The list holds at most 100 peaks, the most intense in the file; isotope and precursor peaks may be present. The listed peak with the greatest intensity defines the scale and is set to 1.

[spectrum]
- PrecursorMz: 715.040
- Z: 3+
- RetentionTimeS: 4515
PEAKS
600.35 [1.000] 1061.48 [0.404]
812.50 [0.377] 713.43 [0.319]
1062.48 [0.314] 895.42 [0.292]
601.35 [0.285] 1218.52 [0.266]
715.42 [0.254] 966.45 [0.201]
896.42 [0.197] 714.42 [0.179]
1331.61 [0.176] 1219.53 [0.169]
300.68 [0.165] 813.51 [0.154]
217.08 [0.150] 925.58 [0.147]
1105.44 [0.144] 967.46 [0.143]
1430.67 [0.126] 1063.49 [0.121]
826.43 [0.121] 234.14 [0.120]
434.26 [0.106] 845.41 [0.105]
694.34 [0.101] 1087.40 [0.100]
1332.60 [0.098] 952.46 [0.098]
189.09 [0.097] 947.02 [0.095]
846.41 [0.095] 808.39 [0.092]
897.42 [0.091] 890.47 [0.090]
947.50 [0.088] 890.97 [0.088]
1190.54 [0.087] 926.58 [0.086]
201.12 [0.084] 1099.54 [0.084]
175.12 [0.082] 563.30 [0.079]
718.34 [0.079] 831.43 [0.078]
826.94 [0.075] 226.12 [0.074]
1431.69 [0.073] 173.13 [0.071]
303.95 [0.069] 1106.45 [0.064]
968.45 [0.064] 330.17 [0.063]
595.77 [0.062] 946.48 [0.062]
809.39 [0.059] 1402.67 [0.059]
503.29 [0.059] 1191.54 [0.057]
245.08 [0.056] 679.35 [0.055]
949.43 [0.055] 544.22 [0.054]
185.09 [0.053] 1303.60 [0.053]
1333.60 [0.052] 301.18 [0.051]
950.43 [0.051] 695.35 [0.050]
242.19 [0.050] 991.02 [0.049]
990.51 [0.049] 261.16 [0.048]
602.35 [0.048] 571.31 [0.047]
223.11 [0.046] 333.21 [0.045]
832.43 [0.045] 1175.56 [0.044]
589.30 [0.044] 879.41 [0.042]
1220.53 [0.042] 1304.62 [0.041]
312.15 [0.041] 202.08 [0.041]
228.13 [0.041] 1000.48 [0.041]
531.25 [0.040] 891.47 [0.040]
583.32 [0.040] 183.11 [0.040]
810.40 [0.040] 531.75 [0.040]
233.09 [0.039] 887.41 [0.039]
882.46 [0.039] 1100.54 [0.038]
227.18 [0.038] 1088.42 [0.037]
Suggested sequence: YSIQNTDSSSLLVIPQVTR, carrying a sodium ion in place of a proton (+21.982 Da) at an undetermined site
Conf.: 0.90
Other candidates: none
Protein match: Titin (Ttn, A2ASS6); Protein's organism: Mus musculus; Precursor neutral mass: 2142.098 Da
Annotation:
* 173.13 = internal SI-28
* 175.12 = y1
* 183.11 = internal SI-18
* 201.12 = internal SI
* 223.11 = a2
* 226.12 = internal PQ
* 227.18 = internal LL
* 228.13 = internal QV
* 233.09 = b2-18
* 300.68 = y5^2
* 503.29 = y4
* 583.32 = y5-17
* 600.35 = y5
* 601.35 = y5 isotope
* 602.35 = y5 2nd isotope
* 713.43 = y6
* 812.50 = y7
* 813.51 = y7 isotope
* 826.43 = y15^2
* 826.94 = y15^2 isotope
* 890.47 = y16^2
* 890.97 = y16^2 isotope
* 891.47 = y16^2 2nd isotope
* 925.58 = y8
* 926.58 = y8 isotope
* 990.51 = y18^2
* 1105.44 = b10
* 1106.45 = b10 isotope
* 1218.52 = b11
* 1219.53 = b11 isotope
* 1220.53 = b11 2nd isotope
* 1331.61 = b12
* 1430.67 = b13

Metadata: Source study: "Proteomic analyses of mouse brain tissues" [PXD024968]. Species sampled: Mus musculus. The sample was digested using trypsin. Instrument: Q Exactive HF; fragmentation: HCD.